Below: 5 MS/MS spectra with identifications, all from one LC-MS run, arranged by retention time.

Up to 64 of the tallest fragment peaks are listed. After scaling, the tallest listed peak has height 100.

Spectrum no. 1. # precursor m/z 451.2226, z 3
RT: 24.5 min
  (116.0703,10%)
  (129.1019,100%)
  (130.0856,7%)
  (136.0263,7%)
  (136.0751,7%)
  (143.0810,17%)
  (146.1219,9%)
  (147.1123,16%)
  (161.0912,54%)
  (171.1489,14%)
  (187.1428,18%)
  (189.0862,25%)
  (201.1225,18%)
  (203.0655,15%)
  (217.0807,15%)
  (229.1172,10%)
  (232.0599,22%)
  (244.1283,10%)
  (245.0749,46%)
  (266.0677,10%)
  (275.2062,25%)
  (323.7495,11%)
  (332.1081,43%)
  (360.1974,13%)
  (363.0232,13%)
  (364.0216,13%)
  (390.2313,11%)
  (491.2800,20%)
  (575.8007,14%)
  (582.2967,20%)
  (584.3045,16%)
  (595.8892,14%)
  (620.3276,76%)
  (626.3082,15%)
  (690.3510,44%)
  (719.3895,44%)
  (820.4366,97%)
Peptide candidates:
  TSN[Deamidated]EVTVETDKK	high, 99%
Formula: C55H94N14O25; Calculated monoisotopic mass: 1350.6515 Da; Matched intensity: 70%
Explained peaks: 147.1123: y1 | 275.2062: y2 | 390.2313: y3 | 491.2800: y4 | 620.3276: y5 | 719.3895: y6 | 360.1974: y6^2+ | 820.4366: y7 | 189.0862: b2 | 129.1019: y1-H2O | 130.0856: y1-NH3 | 161.0912: a2 | 201.1225: internal-VT | 203.0655: internal-SN[Deamidated] | 217.0807: internal-TD | 229.1172: internal-EV | 244.1283: internal-DK | 245.0749: internal-N[Deamidated]E | 332.1081: internal-SN[Deamidated]E

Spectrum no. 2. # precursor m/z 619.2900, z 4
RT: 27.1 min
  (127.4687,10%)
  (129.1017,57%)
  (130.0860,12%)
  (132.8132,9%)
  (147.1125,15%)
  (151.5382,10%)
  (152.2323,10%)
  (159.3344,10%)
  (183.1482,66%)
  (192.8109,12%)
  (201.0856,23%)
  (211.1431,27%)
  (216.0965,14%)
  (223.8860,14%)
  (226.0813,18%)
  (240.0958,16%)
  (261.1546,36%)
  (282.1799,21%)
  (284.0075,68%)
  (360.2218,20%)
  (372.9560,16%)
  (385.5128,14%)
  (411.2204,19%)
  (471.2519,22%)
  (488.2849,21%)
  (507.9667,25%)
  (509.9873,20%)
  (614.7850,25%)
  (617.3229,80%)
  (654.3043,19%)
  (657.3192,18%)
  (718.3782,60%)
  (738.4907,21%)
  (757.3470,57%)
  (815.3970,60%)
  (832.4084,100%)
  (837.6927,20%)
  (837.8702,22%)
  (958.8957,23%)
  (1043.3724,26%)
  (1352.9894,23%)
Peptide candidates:
  PLAENEEGEKQSEAENTEQVNK via the M+1 peak	fairly high, 90%
Formula: C100H161N29O44; Calculated monoisotopic mass: 2472.1252 Da; Matched intensity: 60%
Explained peaks: 147.1125: y1 | 261.1546: y2 | 360.2218: y3 | 488.2849: y4 | 617.3229: y5 | 718.3782: y6 | 832.4084: y7 | 211.1431: b2 | 282.1799: b3 | 411.2204: b4 | 654.3043: b6 | 129.1017: y1-H2O | 130.0860: y1-NH3 | 471.2519: y4-NH3 | 815.3970: y7-NH3 | 183.1482: a2 | 614.7850: precursor-NH3^4+ | 201.0856: internal-AE | 216.0965: internal-QS

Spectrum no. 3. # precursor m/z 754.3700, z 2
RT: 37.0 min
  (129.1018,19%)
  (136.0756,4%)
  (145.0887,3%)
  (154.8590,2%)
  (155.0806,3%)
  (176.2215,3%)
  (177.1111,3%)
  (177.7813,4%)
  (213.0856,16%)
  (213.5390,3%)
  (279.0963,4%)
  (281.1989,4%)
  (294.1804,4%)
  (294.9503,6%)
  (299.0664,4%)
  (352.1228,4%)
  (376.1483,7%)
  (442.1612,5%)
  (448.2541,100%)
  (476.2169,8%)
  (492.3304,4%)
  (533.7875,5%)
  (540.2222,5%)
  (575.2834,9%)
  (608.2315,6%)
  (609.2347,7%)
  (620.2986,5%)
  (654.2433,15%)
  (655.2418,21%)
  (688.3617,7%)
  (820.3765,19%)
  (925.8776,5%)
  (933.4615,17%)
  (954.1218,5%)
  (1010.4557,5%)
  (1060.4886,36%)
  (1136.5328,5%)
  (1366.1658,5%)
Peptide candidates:
  KTMDVIAEGDPGFK	fairly high, 90%
Formula: C66H106N16O22S; Calculated monoisotopic mass: 1506.7388 Da; Matched intensity: 62%
Explained peaks: 294.1804: y2 | 448.2541: y4 | 620.2986: y6 | 820.3765: y8 | 933.4615: y9 | 476.2169: b4 | 575.2834: b5 | 688.3617: b6 | 1060.4886: b10 | 129.1018: y1-H2O | 155.0806: internal-PG | 213.0856: internal-DP

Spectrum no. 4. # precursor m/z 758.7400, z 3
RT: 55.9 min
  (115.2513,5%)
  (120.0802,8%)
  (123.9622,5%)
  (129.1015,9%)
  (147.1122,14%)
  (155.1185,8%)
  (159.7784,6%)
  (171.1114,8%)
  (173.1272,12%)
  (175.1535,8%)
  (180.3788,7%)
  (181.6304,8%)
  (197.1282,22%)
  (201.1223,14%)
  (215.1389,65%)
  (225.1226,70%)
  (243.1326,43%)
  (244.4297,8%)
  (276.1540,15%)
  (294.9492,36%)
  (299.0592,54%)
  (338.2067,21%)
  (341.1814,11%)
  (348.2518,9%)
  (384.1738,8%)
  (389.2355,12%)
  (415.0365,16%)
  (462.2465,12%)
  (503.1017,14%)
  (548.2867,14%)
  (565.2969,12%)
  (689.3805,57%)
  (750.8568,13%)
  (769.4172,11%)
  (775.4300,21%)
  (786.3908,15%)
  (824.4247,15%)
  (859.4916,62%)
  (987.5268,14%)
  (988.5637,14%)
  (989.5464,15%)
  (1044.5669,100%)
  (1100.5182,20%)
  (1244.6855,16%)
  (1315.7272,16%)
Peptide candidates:
  [Acetyl]-SILSSASATVATVGQGISNVIEK	fairly high, 90%
Formula: C97H168N26O36; Calculated monoisotopic mass: 2273.2115 Da; Matched intensity: 57%
Explained peaks: 147.1122: y1 | 276.1540: y2 | 389.2355: y3 | 689.3805: y6 | 859.4916: y8 | 1044.5669: y10 | 1244.6855: y12 | 1315.7272: y13 | 243.1326: b2 | 129.1015: y1-H2O | 225.1226: b2-H2O | 338.2067: b3-H2O | 215.1389: a2 | 171.1114: internal-VA | 173.1272: internal-LS-CO | 201.1223: internal-LS

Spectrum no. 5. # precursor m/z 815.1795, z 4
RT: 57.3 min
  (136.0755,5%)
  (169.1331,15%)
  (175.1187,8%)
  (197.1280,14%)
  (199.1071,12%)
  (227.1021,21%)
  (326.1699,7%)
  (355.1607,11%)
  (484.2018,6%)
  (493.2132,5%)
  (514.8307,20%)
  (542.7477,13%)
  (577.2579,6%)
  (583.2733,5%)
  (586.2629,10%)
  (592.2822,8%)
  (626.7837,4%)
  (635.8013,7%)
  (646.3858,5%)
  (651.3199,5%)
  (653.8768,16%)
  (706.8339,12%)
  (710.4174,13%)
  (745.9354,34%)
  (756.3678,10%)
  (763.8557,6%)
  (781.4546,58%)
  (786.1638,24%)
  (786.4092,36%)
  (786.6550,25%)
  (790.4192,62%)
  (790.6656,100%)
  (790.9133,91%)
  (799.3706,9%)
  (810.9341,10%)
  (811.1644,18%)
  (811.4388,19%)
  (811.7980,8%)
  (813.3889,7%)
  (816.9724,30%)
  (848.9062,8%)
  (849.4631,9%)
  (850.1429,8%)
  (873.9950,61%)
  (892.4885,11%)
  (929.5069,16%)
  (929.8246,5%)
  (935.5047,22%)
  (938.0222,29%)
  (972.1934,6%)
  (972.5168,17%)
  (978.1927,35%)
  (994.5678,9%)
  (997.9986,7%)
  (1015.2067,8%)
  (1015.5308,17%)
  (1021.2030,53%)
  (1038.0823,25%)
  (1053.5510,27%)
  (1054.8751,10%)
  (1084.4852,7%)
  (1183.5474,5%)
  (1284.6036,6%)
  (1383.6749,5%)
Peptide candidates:
  VPEQEEDRTVSLQNAAAIYDLLSITLGRR	high, 99%
Formula: C140H233N41O48; Calculated monoisotopic mass: 3256.7052 Da; Matched intensity: 77%
Explained peaks: 175.1187: y1 | 514.8307: y9^2+ | 653.8768: y11^2+ | 710.4174: y12^2+ | 745.9354: y13^2+ | 781.4546: y14^2+ | 816.9724: y15^2+ | 873.9950: y16^2+ | 938.0222: y17^2+ | 994.5678: y18^2+ | 1038.0823: y19^2+ | 849.4631: y23^3+ | 892.4885: y24^3+ | 935.5047: y25^3+ | 978.1927: y26^3+ | 1021.2030: y27^3+ | 1053.5510: y28^3+ | 790.4192: y28^4+ | 197.1280: b2 | 326.1699: b3 | 583.2733: b5 | 1084.4852: b9 | 542.7477: b9^2+ | 1183.5474: b10 | 592.2822: b10^2+ | 635.8013: b11^2+ | 1383.6749: b12 | 756.3678: b13^2+ | 813.3889: b14^2+ | 848.9062: b15^2+ | 929.5069: y17-NH3^2+ | 169.1331: a2 | 810.9341: precursor-NH3^4+ | 199.1071: internal-PE-CO | 227.1021: internal-PE | 355.1607: internal-PEQ | 484.2018: internal-PEQE | 136.0755: Y immonium | 790.6656: y28^4+ M+1 | 790.9133: y28^4+ M+2

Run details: Taxonomy: Homo sapiens. For digestion, trypsin was used. Ion dissociation was performed by HCD.